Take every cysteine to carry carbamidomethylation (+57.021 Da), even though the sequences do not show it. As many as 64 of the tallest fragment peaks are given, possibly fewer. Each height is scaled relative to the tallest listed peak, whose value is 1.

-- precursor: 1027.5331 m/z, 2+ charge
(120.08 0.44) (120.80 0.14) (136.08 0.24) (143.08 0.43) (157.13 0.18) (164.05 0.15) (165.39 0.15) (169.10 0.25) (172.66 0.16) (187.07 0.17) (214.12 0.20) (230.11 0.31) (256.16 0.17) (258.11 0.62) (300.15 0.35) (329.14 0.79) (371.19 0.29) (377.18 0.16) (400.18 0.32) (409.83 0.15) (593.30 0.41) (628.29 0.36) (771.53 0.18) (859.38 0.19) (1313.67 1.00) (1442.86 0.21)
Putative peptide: AAADALDLPLYAYLGGFNAK
How sure: high
Formula: C96H144N22O28; Monoisotopic mass: 2053.0520 Da; Backbone bonds with an ion: 7 of 19
Ion assignments:
  120.08 Imm-F
  136.08 Imm-Y
  143.08 b2
  187.07 internal AD
  214.12 b3
  258.11 internal AAD
  300.15 internal DAL
  329.14 b4
  371.19 internal ADAL
  400.18 b5
  593.30 y6
  628.29 b7
  1313.67 y12

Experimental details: The digest was prepared with trypsin. Instrument = Q Exactive. Processing: isotope clusters collapsed and converted to charge 1; other peaks left as measured.